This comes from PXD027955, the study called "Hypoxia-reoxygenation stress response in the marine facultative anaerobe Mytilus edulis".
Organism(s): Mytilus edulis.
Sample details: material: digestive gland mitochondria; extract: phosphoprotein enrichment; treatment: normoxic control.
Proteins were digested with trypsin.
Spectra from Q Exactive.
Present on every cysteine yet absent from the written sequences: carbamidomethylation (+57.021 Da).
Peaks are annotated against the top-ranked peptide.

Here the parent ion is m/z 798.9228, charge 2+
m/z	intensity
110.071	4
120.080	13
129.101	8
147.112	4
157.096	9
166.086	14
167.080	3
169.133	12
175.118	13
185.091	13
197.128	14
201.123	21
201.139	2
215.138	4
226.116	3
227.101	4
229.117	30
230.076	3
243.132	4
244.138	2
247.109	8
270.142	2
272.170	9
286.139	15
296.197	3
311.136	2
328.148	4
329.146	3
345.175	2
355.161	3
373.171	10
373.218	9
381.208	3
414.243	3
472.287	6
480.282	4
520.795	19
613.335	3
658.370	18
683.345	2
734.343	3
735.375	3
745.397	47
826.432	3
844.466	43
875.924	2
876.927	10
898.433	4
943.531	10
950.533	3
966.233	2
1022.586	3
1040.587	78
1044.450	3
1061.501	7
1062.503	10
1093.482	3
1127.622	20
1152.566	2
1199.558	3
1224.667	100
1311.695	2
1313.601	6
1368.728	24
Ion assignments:
ion	m/z
y1 +R	175.118
y2 +P	272.170
y3 +T	373.218
y4 +V	472.287
y5 +W	658.370
y6 +S	745.397
y7 +V	844.466
y8 +V	943.531
y9 +P	1040.587
y9^2	520.795
y10 +S	1127.622
y11 +P	1224.667
y12 +S	1311.695
y13 +G	1368.728
b2 +VE	229.117
b3 +G	286.139
b4 +S	373.171
y9-H2O	1022.586
b4-H2O	355.161
b8-H2O	735.375
a2	201.123
a4	345.175
SP-CO internal	157.096
SP-H2O internal	167.080
PV-CO internal	169.133
SP internal	185.091
PV internal	197.128
PVV internal	296.197
GSPS internal	329.146
PSPVV internal	480.282
Matches:
* VEGSPSPVVSWVTPR	99%
PTMs: none
Chemical formula: C72H113N19O22
Theoretical neutral mass: 1595.8308 Da
Precursor mass error: +0.2 ppm
Matched intensity: 78%
Bond coverage: 13 of 14
From protein: Ig-like domain-containing protein (MEDL_61772, A0A8S3V8H0)
Protein positions: 207-221
Protein's organism: Mytilus edulis
Neutral mass: 1595.831 Da